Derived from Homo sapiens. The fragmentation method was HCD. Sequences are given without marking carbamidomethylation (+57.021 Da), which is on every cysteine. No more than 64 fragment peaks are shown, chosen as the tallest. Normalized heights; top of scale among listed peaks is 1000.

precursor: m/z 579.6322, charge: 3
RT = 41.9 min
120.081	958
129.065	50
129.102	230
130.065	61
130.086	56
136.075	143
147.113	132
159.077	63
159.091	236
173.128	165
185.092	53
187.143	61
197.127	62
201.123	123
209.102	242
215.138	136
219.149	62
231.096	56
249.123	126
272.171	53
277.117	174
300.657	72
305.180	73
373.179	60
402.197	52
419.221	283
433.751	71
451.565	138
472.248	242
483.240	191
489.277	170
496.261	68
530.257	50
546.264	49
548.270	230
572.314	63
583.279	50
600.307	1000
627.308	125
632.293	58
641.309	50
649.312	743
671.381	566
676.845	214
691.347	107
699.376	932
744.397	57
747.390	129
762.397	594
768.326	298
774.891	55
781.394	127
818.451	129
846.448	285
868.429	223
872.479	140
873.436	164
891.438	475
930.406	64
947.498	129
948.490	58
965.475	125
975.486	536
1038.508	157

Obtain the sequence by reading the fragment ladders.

Precursor record: m/z 579.6322 | charge 3+ | neutral mass 1735.875 Da.

y series from the C-terminal end, starting value H2O + H+ (19.018):
y1 147.113: +128.095 = K
y3 305.180: +158.067 = perhaps A + S, or G + T (order unknown)
y4 419.221: +114.041 = N
y5 548.270: +129.049 = E
y6 649.312: +101.042 = T
y7 762.397: +113.085 = L/I
y8 891.438: +129.041 = E
y9 1038.508: +147.070 = F
Taking the last y ion from MH+ leaves 698.37 = a stretch that the mass alone does not identify

b ladder, starting at 1.007 for a proton, read from the N-terminus:
b 373.179: +372.172 = perhaps W + W
b 472.248: +99.069 = V
b 600.307: +128.059 = Q
b 699.376: +99.069 = V
b 846.448: +147.072 = F
b 975.486: +129.038 = E

These singly charged ions give only part of the sequence: (372.172 Da)VQVFELTEN(158.067 Da)K. Any L could be I.

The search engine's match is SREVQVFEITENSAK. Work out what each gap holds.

372.172 = SRE (calculated 372.176)
158.067 = SA (calculated 158.069)
The whole peptide comes to 1735.874 Da, against 1735.875 measured.

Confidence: high, 99%
What each peak is: imm. F at 120.081; y1-H2O+ at 129.102; y1-NH3+ at 130.086; y1+ at 147.113; internal SA at 159.077; internal IT-CO at 187.143; internal IT-H2O at 197.127; y2-NH3+ at 201.123; internal IT at 215.138; internal TE at 231.096; internal FE-CO at 249.123; internal FE at 277.117; b5++ at 300.657; y3+ at 305.180; b3+ at 373.179; y4-NH3+ at 402.197; y4+ at 419.221; b4+ at 472.248; y5-H2O+ at 530.257; y5+ at 548.270; a5+ at 572.314; b5-NH3+ at 583.279; b5+ at 600.307; y6-NH3+ at 632.293; y6+ at 649.312; a6+ at 671.381; b6+ at 699.376; y7+ at 762.397; a7+ at 818.451; b7+ at 846.448; y8-H2O+ at 873.436; y8+ at 891.438; b8+ at 975.486; y9+ at 1038.508